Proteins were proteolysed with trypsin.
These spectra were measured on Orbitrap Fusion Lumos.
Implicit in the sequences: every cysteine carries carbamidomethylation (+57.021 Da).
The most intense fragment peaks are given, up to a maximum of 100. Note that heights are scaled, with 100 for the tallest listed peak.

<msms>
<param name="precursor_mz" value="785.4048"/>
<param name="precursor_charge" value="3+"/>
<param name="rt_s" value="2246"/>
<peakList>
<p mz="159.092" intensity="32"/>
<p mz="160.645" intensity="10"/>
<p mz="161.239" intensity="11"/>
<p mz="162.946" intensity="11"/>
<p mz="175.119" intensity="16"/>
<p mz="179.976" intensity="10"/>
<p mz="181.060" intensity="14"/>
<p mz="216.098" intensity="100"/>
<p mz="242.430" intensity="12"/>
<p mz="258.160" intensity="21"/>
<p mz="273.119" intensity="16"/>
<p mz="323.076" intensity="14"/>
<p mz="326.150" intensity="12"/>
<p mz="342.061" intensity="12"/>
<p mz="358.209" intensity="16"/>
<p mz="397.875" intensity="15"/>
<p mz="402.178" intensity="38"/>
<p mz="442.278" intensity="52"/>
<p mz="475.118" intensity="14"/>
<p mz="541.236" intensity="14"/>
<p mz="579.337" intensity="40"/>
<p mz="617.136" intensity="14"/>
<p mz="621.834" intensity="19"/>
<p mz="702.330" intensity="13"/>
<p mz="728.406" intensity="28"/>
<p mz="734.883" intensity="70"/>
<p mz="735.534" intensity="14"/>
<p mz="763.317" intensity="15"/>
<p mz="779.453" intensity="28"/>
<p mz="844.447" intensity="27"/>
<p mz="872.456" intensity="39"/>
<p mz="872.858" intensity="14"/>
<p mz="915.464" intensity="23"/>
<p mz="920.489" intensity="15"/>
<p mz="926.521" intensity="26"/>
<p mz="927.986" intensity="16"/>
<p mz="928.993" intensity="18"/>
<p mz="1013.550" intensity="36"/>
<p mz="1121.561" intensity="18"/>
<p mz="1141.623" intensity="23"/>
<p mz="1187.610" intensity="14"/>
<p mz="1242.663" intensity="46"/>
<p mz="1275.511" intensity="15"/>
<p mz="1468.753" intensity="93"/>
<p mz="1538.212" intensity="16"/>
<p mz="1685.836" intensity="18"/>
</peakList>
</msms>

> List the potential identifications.
SQWVGISGAPETQSFSIHGPLR [0.99]

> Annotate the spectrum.
  159.09 immonium W
  175.12 y1
  216.10 b2
  402.18 b3
  442.28 y4
  541.24 b5-17
  579.34 y5
  621.83 y11^2
  734.88 y13^2
  779.45 y7
  926.52 y8
  1013.55 y9
  1141.62 y10
  1242.66 y11
  1468.75 y13

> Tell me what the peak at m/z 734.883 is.
m/z 734.883 = y13^2; the last 13 residues (PETQSFSIHGPLR), charge 2+.